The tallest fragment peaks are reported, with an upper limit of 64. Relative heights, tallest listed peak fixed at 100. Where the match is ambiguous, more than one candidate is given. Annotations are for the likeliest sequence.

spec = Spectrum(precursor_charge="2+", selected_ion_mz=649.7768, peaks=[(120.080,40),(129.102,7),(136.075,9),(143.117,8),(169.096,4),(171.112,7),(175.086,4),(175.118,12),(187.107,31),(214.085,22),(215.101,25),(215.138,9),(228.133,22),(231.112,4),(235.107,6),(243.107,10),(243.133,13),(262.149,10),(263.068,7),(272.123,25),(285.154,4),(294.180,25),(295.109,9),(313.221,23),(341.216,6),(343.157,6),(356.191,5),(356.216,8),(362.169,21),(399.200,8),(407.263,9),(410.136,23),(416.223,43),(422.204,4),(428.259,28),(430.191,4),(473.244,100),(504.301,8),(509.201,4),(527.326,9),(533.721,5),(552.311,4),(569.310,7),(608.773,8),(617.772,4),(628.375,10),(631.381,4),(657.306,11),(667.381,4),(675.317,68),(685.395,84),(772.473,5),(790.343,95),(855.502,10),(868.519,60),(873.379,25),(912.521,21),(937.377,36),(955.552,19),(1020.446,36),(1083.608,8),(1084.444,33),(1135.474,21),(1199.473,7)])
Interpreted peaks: 473.244 (y5); 790.343 (y7); 675.317 (y6); 416.223 (y4); 120.080 (imm. F); 937.377 (y8); 1020.446 (y9-CH4SO); 1084.444 (y9); 187.107 (a2); 873.379 (y8-CH4SO); 215.101 (b2); 410.136 (DFM[Oxidation] internal); 1135.474 (y10-CH4SO); 362.169 (b3); 175.118 (y1); 657.306 (y6-H2O); 262.149 (y2); 295.109 (FM[Oxidation] internal); 399.200 (y4-NH3); 263.068 (M[Oxidation]D internal); 1199.473 (y10); 533.721 (y9-H2O++); 509.201 (b4); 617.772 (parent-CH4SO++)
Rank 1: VDFM[Oxidation]DW[Oxidation]GPGSR (prob. 90%)
Modified residues: oxidation on M4 and oxidation on W6; Elemental formula: C56H79N15O19S; Monoisotopic mass: 1297.5397 Da; Intensity explained: 56%; Bonds covered: 9 of 10; Observed mass: 1297.539 Da

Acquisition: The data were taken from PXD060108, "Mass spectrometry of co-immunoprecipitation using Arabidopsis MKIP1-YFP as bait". The origin of the sample is Arabidopsis thaliana. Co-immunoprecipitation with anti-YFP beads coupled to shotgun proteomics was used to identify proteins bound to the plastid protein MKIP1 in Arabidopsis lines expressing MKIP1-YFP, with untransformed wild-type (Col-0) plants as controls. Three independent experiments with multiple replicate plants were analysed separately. Recorded for this sample: strain: Col-0; extract: anti-YFP co-immunoprecipitate. The sample was digested using trypsin. Instrument used: Q Exactive. Peaks come from MaxQuant's processed lists, in which most multiply charged fragments are given as 1+.